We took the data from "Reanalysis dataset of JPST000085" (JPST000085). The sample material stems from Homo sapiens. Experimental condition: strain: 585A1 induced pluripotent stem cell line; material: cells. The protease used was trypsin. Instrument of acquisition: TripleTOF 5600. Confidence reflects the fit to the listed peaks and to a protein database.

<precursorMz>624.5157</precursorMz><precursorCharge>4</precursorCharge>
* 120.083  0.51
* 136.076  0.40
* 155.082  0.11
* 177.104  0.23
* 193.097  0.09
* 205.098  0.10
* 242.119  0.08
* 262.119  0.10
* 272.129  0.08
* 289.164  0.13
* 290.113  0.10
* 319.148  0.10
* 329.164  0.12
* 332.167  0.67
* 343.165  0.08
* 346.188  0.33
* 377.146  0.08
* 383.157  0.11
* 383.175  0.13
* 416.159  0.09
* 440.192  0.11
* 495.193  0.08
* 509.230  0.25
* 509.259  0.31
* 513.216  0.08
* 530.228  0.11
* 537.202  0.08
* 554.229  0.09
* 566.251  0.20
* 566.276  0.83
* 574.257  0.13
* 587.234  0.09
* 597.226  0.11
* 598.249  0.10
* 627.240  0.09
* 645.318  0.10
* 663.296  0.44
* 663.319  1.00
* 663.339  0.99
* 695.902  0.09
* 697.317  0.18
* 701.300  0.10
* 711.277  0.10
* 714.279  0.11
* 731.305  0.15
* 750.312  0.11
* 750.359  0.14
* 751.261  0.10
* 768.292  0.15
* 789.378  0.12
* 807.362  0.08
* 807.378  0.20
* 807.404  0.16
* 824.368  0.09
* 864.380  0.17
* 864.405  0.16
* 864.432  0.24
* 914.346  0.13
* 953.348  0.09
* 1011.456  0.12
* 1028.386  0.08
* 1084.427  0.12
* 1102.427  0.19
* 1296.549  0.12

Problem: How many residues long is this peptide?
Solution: It has 28 residues.

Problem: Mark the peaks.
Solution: imm F 120.08; imm Y 136.08; internal GP 155.08; a2 177.10; b2 205.10; b3 262.12; y3 289.16; y7++ 332.17; y4 346.19; b4 377.15; b5-H2O 416.16; y6 566.28; b6 597.23; y7 663.32; y16++ 697.32; b7 711.28; y8 750.36; b8-NH3 751.26; b8 768.29; y9-H2O 789.38; y9 807.38; y20++ 864.38; y10 864.41; b9-NH3 914.35; y11 1011.46; b11-NH3 1028.39; b12-H2O 1084.43; b12 1102.43; y15 1296.55

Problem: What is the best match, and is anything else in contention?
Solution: GFGDGYNGYGGGPGGGNFGGSPGYGGGR (almost certain, 99%)

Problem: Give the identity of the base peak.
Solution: The ion y7 accounts for m/z 663.319: the last 7 residues (PGYGGGR), charge 1+.

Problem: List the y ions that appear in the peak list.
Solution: y3, y4, y6, y7, y8, y9, y10, y11, y15, y16 and y20.

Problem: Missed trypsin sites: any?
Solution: Missed cleavages: none.

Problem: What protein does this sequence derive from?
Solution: Heterogeneous nuclear ribonucleoproteins A2/B1 (HNRNPA2B1, P22626), residues 239 to 266.